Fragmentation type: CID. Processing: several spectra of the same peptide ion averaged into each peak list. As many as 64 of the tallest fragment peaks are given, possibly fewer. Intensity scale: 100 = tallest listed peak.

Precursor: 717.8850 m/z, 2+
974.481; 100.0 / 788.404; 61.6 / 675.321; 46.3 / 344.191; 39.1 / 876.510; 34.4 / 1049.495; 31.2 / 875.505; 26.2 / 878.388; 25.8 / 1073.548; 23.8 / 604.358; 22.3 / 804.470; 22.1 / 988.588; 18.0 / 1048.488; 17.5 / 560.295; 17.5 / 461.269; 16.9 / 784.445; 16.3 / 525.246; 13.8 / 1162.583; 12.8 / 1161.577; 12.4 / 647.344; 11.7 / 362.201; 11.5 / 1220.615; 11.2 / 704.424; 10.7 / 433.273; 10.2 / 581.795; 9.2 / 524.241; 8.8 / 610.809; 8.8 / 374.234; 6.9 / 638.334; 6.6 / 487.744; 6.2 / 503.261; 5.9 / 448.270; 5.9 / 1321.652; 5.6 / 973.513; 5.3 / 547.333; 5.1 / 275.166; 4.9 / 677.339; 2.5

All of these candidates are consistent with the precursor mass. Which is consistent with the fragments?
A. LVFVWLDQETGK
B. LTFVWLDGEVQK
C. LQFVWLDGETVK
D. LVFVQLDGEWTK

Option B, LTFVWLDGEVQK.

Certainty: near certain, 99%
Assignments:
ion	m/z
y2	275.166
b3-H2O	344.191
b3	362.201
y3	374.234
a4	433.273
b4	461.269
y8++	487.744
y5	560.295
y10++	610.809
b5	647.344
y6	675.321
y7	788.404
y8	974.481
y9	1073.548
y10	1220.615
y11	1321.652